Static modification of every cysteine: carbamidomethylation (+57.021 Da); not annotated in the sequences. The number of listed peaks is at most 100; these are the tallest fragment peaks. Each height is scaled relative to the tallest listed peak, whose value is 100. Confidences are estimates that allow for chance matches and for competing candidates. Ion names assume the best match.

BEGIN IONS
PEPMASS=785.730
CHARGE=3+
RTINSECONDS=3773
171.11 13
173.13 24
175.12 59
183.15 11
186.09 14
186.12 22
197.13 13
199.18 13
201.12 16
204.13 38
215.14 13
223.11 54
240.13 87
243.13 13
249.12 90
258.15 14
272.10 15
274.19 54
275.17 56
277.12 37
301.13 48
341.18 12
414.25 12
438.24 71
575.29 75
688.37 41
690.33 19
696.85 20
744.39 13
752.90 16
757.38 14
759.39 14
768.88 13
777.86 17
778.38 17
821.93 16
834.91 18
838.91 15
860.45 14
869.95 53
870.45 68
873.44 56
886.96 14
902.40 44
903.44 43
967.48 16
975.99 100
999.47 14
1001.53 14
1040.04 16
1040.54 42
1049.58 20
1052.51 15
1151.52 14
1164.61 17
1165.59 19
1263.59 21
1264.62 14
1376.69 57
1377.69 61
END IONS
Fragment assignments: 186.12 (y2-H2O), 204.13 (y2), 249.12 (a2), 258.15 (y3-NH3), 275.17 (y3), 277.12 (b2), 341.18 (KPD internal), 438.24 (y4), 575.29 (y5), 688.37 (y6), 777.86 (b13++), 869.95 (y15++), 870.45 (y15++ isotope), 903.44 (b7-NH3), 967.48 (y17-NH3++), 975.99 (y17++), 1040.04 (y18++), 1049.58 (y9), 1164.61 (y10)
Possible sequences:
- FEKPDFRAEADFTLIHYAGK: 99%
Modified residues: none; Molecular formula: C110H159N27O31; Calculated mass: 2354.1695 Da; Backbone bonds with an ion: 11 of 19; From protein: Myosin motor domain-containing protein (DPMN_026642, A0A9D4RDQ0); Observed mass: 2354.168 Da; Residues the ladder does not order: F1-E2, P4-D5, F6-A10, F12-T13, G19-K20

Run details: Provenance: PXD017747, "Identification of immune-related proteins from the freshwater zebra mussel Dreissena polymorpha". Species: Dreissena polymorpha. Protease for the digest: trypsin. MS instrument: Q Exactive HF.